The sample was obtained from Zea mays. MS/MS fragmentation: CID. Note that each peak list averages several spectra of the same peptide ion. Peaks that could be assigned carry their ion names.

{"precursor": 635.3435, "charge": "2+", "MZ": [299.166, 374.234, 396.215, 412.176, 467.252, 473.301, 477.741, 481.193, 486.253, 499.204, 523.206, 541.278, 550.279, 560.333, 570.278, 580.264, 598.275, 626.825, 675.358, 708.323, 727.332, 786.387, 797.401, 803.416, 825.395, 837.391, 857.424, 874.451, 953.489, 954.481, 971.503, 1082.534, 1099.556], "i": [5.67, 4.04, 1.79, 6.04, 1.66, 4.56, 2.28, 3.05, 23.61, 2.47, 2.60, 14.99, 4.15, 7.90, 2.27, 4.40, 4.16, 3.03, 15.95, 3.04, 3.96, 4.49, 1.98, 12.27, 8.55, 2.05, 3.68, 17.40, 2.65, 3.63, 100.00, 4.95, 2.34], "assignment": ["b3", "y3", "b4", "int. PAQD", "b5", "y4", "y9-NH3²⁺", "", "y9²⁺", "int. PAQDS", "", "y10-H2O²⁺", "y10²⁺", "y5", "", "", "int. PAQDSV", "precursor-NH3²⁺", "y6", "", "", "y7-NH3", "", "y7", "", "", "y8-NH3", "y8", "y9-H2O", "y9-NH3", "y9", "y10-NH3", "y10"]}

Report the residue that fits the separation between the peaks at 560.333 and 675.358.
The observed gap, 115.025, agrees with the residue mass of aspartate (D), 115.027.

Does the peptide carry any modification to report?
No, there is none to report.

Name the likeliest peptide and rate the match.
  GLQPAQDSVQVK	99%

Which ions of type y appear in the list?
y3, y4, y5, y6, y7, y8, y9 and y10.